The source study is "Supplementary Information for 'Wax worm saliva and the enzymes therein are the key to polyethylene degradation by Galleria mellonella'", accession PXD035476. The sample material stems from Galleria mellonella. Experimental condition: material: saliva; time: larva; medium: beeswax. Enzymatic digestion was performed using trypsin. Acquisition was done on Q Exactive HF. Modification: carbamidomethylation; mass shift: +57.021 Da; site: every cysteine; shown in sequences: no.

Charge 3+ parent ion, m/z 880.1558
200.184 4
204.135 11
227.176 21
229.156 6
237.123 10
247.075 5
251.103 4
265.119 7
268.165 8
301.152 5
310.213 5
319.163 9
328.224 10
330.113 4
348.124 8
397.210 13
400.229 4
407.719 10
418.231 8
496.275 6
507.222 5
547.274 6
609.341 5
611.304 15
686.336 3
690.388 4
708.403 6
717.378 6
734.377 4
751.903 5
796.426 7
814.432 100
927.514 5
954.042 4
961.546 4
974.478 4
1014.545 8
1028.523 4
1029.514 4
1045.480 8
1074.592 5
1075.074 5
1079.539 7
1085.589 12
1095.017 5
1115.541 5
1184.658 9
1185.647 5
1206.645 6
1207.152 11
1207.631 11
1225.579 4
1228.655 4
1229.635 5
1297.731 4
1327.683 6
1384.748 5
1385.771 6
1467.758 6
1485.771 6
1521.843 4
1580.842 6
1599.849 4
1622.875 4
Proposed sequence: IITYNQLGITHSLVASIPGLEVDGK (confident, 99%)
Mods: none
Theoretical neutral mass: 2637.4378 Da
Intensity explained: 66%
Cleavages seen: 16 of 24
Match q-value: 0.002
Neutral mass: 2637.446 Da
Cleavage: one end was not made by the enzyme
Fragment ions: y2+ 204.135, b2+ 227.176, TY-CO internal 237.123, TY internal 265.119, IPG internal 268.165, y3-H2O+ 301.152, b3-H2O+ 310.213, y3+ 319.163, b3+ 328.224, PGLE internal 397.210, y8++ 407.719, y4+ 418.231, PGLEV internal 496.275, TYNQ internal 507.222, y5+ 547.274, PGLEVD internal 611.304, y7+ 717.378, y8-H2O+ 796.426, y8+ 814.432, y9+ 927.514, b18++ 961.546, y10+ 1014.545, y21++ 1074.592, y11+ 1085.589, y12+ 1184.658, y23++ 1206.645, y23++ 13C 1207.152, y13+ 1297.731, y15+ 1521.843, y16+ 1622.875